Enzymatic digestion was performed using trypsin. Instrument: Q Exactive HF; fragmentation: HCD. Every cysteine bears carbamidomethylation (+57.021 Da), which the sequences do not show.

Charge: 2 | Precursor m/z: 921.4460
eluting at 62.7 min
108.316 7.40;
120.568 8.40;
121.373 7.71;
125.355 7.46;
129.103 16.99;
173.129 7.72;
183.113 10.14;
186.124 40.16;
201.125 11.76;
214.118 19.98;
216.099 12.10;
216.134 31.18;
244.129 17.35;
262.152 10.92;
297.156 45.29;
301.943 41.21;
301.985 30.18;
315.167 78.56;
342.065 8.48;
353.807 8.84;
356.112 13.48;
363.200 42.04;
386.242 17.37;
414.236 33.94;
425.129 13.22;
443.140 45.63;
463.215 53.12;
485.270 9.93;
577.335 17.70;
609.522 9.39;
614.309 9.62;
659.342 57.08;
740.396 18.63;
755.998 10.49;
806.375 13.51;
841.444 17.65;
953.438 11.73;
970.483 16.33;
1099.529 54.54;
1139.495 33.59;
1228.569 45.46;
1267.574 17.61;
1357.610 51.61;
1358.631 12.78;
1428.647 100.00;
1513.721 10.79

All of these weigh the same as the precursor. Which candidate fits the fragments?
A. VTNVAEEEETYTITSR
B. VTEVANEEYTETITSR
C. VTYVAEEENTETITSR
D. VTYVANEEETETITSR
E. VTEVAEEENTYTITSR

A; VTNVAEEEETYTITSR. Matched b and y ions stand at 15 for A, 8 for B, 4 for C, 4 for D and 6 for E.

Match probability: 99%
Peak assignments: 1428.647 -> y12, 315.167 -> b3, 1099.529 -> y9, 1357.610 -> y11, 1228.569 -> y10, 297.156 -> b3-H2O, 363.200 -> y3, 186.124 -> int NV-CO, 414.236 -> b4, 214.118 -> int NV, 740.396 -> y6, 577.335 -> y5, 841.444 -> y7, 386.242 -> a4, 970.483 -> y8, 216.099 -> int TN, 201.125 -> b2, 262.152 -> y2, 183.113 -> b2-H2O, 485.270 -> b5, 614.309 -> b6, 173.129 -> a2
Probable co-eluting peptide: EEDSIQGEFM(+15.99)PVGSDGK (2+), giving 463.215 -> y5, 659.342 -> y7, 806.375 -> y8, 953.438 -> y9